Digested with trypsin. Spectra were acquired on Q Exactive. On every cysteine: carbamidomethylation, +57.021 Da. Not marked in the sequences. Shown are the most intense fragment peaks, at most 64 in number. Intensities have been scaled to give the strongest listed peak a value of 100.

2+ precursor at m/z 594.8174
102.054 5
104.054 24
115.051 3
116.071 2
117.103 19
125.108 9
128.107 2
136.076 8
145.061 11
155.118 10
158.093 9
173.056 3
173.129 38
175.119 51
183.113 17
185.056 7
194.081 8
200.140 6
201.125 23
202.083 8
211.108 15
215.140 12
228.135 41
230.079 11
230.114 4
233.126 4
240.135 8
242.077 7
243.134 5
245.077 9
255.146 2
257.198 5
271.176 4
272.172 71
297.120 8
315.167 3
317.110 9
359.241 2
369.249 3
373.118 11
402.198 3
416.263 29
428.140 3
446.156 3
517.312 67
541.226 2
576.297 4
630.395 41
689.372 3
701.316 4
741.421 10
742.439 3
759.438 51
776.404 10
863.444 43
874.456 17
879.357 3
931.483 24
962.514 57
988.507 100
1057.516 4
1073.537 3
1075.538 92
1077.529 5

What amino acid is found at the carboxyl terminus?
It is arginine (R).

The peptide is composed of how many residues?
A total of 12 residues.

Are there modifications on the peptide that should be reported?
The answer is no.

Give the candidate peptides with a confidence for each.
LSGGDELTGALR [99%]

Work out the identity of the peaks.
y10 at 988.507, y11 at 1075.538, y5 at 517.312, y7 at 759.438, y1 at 175.119, y6 at 630.395, a2 at 173.129, y4 at 416.263, y9 at 931.483, b2 at 201.125, b2-H2O at 183.113, internal-LT at 215.140, internal-SG at 145.061, internal-GGD at 230.079, y7-H2O at 741.421, internal-DE at 245.077, internal-SGGD at 317.110, y1-NH3 at 158.093, internal-SGG at 202.083, b3-H2O at 240.135, internal-EL at 243.134, imm E at 102.054, internal-TGA at 230.114, y2-NH3 at 271.176, b4 at 315.167, internal-GG at 115.051, internal-GD at 173.056, y3 at 359.241, b6-H2O at 541.226